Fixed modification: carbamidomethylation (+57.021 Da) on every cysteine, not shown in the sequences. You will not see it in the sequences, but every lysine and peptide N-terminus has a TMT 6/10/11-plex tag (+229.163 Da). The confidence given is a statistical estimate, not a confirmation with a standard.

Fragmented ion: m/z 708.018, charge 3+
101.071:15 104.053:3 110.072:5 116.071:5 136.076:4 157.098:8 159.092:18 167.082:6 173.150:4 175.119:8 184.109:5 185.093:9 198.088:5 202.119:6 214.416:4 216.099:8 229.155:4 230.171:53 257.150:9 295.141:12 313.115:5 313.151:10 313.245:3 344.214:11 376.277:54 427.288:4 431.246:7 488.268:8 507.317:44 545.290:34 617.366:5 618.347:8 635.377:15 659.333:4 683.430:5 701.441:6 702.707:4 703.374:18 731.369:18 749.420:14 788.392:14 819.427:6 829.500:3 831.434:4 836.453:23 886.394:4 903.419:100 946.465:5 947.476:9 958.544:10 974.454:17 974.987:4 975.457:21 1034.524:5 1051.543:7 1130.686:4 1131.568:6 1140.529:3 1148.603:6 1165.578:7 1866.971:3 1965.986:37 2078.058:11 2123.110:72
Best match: NSGGWGDAPSQSNQMK [confident, 99%]
Modifications: only the fixed ones
Monoisotopic mass: 2121.0315 Da
Share of listed intensity explained: 69%
Bond coverage: 14 of 15
Protein: Trinucleotide repeat-containing gene 6B protein (TNRC6B, Q9UPQ9)
Protein positions: 662-677
Precursor neutral mass: 2121.032 Da
Order taken from the database: S10-Q11
Annotation:
mz,ion
376.277,y1
507.317,y2
635.377,y3
749.420,y4
836.453,y5
1051.543,y7
1148.603,y8
344.214,b1
431.246,b2
488.268,b3
545.290,b4
731.369,b5
788.392,b6
903.419,b7
974.454,b8
617.366,y3-H2O
618.347,y3-NH3
819.427,y5-NH3
947.476,y6-NH3
1034.524,y7-NH3
1131.568,y8-NH3
886.394,b7-NH3
1140.529,b10-H2O
703.374,a5
946.465,a8
157.098,internal PS-CO
167.082,internal PS-H2O
185.093,internal PS
198.088,internal SQ-H2O
216.099,internal SQ
295.141,internal PSQ-H2O
313.151,internal PSQ
101.071,Imm-Q
104.053,Imm-M
159.092,Imm-W
230.171,whole tag

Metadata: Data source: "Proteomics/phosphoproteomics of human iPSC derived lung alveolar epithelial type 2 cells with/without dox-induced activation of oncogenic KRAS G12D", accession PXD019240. The biological material was derived from Homo sapiens. Recorded for this sample: strain: iPSC line with NKX2-1 GFP and SFTPC tdTomato reporters; material: iPSC-derived alveolar epithelial type 2 cells; genotype: doxycycline-inducible KRAS G12D in AAVS1; extract: whole proteome; tmt mix: doxycycline vs vehicle. Enzymatic digestion was performed using trypsin. Measurements were performed with Q Exactive HF-X as the instrument. The software merged each recognised isotope cluster into one peak at charge 1.